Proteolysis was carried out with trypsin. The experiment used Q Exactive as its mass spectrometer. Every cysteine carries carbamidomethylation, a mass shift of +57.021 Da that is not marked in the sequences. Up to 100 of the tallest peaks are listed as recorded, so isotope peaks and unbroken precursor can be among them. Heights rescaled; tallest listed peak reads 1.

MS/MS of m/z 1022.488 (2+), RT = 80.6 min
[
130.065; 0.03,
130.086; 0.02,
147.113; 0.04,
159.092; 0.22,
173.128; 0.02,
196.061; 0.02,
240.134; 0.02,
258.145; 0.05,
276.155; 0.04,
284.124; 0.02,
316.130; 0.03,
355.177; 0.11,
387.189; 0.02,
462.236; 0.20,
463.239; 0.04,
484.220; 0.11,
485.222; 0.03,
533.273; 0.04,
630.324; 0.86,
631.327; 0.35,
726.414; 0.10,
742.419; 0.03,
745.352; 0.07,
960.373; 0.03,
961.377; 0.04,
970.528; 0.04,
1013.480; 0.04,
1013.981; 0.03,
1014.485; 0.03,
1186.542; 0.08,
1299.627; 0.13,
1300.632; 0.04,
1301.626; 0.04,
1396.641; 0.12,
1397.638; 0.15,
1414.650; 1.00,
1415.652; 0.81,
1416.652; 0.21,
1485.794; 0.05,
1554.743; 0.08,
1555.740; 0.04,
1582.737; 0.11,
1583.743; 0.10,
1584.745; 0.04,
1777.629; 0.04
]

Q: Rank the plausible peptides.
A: EEEWDRDLLLDPAWEK
Confidence: 99%
Competing matches: none in contention

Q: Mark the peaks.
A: y1 (147.113), y2 (276.155), y3 (462.236), y4 (533.273), y5 (630.324), y6 (745.352), b7 (960.373), b9 (1186.542), b10 (1299.627), b11 (1414.650), b13 (1582.737), y1-NH3 (130.086), y2-H2O (258.145), b11-H2O (1396.641), a13 (1554.743), parent-H2O++ (1013.480), internal DPA (284.124), internal EW (316.130), internal PAW (355.177), internal PAWE (484.220), immonium W (159.092), y3 13C (463.239), internal PAWE 13C (485.222), y5 13C (631.327), b7 13C (961.377), parent-H2O++ 13C (1013.981), parent-H2O++ 13C2 (1014.485), b10 13C (1300.632), b10 13C2 (1301.626), b11-H2O 13C (1397.638), b11 13C (1415.652), b11 13C2 (1416.652), a13 13C (1555.740), b13 13C (1583.743), b13 13C2 (1584.745)

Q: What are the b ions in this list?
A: b7, b9, b10, b11 and b13.

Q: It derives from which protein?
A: Alpha-actinin-2 (Actn2, Q9JI91), residues 23 to 38.

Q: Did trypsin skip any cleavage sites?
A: The missed-cleavage count is 1, with no cut after R6.